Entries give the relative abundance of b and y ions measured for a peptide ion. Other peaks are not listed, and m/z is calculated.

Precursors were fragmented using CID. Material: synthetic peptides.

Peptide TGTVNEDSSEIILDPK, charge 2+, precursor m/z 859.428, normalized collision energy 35
<peaks>
(244.166 1817) = y2
(359.193 2727) = y3
(472.277 2727) = y4
(585.361 6362) = y5
(602.278 1817) = b6
(698.445 2727) = y6
(717.305 1817) = b7
(729.870 1817) = y13²⁺
(827.487 5454) = y7
(914.519 2727) = y8
(1001.551 4545) = y9
(1116.578 9999) = y10
(1133.496 2727) = b11
(1245.621 3635) = y11
(1246.580 3635) = b12
(1359.664 9091) = y12
(1458.732 1817) = y13
(1474.691 8183) = b14
</peaks>

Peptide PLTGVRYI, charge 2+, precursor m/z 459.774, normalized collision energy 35
<peaks>
(211.144 1500) = b2
(295.165 100) = y2
(312.192 600) = b3
(394.227 600) = b7²⁺
(451.266 9999) = y3
(550.335 300) = y4
(607.356 1200) = y5
(624.383 200) = b6
(708.404 5698) = y6
(787.446 100) = b7
(821.488 500) = y7
</peaks>

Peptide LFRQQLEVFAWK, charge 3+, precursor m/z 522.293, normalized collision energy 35
<peaks>
(261.160 700) = b2
(273.163 200) = b4²⁺
(276.152 500) = y4²⁺
(325.687 1000) = y5²⁺
(333.192 800) = y2
(337.193 1800) = b5²⁺
(390.208 400) = y6²⁺
(393.735 4599) = b6²⁺
(404.229 2300) = y3
(417.261 700) = b3
(446.750 700) = y7²⁺
(458.256 6699) = b7²⁺
(507.790 4199) = b8²⁺
(510.779 1300) = y8²⁺
(545.319 600) = b4
(551.298 6699) = y4
(574.809 200) = y9²⁺
(581.324 700) = b9²⁺
(616.843 500) = b10²⁺
(650.366 8500) = y5
(652.859 9701) = y10²⁺
(673.378 2199) = b5
(709.883 700) = b11²⁺
(726.393 4899) = y11²⁺
(779.409 9999) = y6
(786.462 1200) = b6
(892.493 1400) = y7
(915.505 800) = b7
(1014.573 200) = b8
</peaks>

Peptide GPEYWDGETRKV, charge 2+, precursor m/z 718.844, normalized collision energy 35
<peaks>
(246.181 400) = y2
(284.124 1500) = b3
(402.282 700) = y3
(447.187 1100) = b4
(495.754 200) = y8²⁺
(503.330 2600) = y4
(577.285 3601) = y9²⁺
(596.257 500) = b10²⁺
(632.373 500) = y5
(633.267 2600) = b5
(641.807 1100) = y10²⁺
(660.304 2199) = b11²⁺
(689.394 9999) = y6
(690.333 3000) = y11²⁺
(748.294 3000) = b6
(804.421 5000) = y7
(805.315 1200) = b7
(934.358 700) = b8
(990.500 4799) = y8
(1035.405 100) = b9
(1153.564 2099) = y9
(1191.506 700) = b10
(1282.606 500) = y10
</peaks>

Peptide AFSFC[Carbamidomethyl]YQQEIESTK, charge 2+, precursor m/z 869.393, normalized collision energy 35
<peaks>
(248.160 200) = y2
(306.145 600) = b3
(335.193 3000) = y3
(453.213 400) = b4
(464.235 5698) = y4
(481.743 200) = y8²⁺
(577.319 3200) = y5
(613.244 1200) = b5
(643.290 3300) = y10²⁺
(706.362 4499) = y6
(716.824 7699) = y11²⁺
(760.340 9799) = y12²⁺
(776.307 1400) = b6
(833.875 1000) = y13²⁺
(834.420 6401) = y7
(904.366 1500) = b7
(962.479 6098) = y8
(1032.424 1700) = b8
(1125.542 9999) = y9
(1161.467 2099) = b9
(1274.551 4399) = b10
(1285.573 9901) = y10
(1403.594 3701) = b11
(1432.641 1800) = y11
(1490.626 800) = b12
(1519.673 1899) = y12
(1591.673 700) = b13
</peaks>